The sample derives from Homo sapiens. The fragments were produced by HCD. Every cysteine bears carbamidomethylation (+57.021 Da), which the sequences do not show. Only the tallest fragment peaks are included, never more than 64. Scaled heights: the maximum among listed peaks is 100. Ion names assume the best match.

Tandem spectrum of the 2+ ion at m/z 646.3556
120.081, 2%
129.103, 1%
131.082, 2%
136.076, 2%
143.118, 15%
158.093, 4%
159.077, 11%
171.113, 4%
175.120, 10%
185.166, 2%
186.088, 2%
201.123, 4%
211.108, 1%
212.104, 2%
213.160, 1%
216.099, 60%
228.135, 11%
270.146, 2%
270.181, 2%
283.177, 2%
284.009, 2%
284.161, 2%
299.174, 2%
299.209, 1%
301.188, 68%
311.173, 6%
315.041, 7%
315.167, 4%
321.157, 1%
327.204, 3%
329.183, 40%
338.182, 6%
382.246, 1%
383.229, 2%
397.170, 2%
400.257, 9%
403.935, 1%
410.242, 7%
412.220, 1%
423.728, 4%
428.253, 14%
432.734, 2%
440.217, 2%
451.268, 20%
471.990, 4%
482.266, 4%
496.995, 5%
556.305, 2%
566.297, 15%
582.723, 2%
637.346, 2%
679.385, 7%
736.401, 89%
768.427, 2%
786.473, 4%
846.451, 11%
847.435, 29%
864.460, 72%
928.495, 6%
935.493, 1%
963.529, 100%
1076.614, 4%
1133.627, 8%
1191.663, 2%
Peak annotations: [(963.53, "y8"), (736.40, "y6"), (864.46, "y7"), (301.19, "a4"), (216.10, "b3"), (329.18, "b4"), (847.44, "y7-NH3"), (451.27, "y3"), (143.12, "GI-CO internal"), (566.30, "y4"), (428.25, "b5"), (228.14, "VQ internal"), (159.08, "b2"), (846.45, "y7-H2O"), (175.12, "y1"), (400.26, "a5"), (1133.63, "y10"), (410.24, "b5-H2O"), (679.39, "y5"), (338.18, "y2"), (311.17, "b4-H2O"), (171.11, "GI internal"), (1076.61, "y9"), (482.27, "y8^2+"), (158.09, "y1-NH3"), (423.73, "y7-H2O^2+"), (327.20, "GGIV internal"), (299.17, "QGL internal"), (556.31, "b6"), (432.73, "y7^2+"), (136.08, "imm Y"), (186.09, "QG internal"), (131.08, "a2"), (270.18, "GIV internal"), (185.17, "IV-CO internal"), (637.35, "precursor-H2O^2+"), (321.16, "y2-NH3"), (213.16, "IV internal")]
Sequence: TGGIVQGLDLYR (99%)
Mods: none
Chemical formula: C57H94N16O18
Precursor error: +2.7 ppm
Share of listed intensity explained: 91%
Protein: SWI/SNF-related matrix-associated actin-dependent regulator of chromatin subfamily A member 4 (SMARCA4, P51532)
Location: 1066-1077
Protein's organism: Homo sapiens
Order not shown by the fragments: T1-G2